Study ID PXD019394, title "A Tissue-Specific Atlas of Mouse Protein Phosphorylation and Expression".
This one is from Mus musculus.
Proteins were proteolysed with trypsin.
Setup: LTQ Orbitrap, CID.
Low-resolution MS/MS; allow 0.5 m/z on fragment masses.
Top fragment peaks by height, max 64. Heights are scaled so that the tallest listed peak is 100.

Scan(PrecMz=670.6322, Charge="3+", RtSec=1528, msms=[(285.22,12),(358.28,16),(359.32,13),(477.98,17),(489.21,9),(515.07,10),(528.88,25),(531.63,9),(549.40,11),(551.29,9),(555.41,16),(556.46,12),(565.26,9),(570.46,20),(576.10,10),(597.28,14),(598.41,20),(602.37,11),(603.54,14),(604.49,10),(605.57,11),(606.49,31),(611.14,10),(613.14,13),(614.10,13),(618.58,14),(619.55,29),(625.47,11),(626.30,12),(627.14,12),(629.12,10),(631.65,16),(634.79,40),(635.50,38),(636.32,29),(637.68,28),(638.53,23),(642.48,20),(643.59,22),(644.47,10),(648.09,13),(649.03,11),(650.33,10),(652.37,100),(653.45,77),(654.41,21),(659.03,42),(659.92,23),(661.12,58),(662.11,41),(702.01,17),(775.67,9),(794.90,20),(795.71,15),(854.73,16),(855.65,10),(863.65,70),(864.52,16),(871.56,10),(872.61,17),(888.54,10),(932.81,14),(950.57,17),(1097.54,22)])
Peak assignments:
ion	m/z
y5	598.41
y8 +GSE	871.56
y10²⁺ +GQ	528.88
y14²⁺	702.01
y15²⁺ +W	794.90
y16²⁺ +H	863.65
b2 +HF	285.22
b8²⁺	477.98
b10²⁺ +GQ	570.46
b12²⁺ +GS	642.48
b14²⁺ +EH	775.67
Possible identities: {"HFHWGSSDGQGSEHTVNK": "firm"}
Modified residues: none
Theoretical neutral mass: 2008.8776 Da
Precursor mass error: -1.4 ppm
Intensity explained: 18%
Bonds covered: 8 of 17
Precursor neutral mass: 2008.875 Da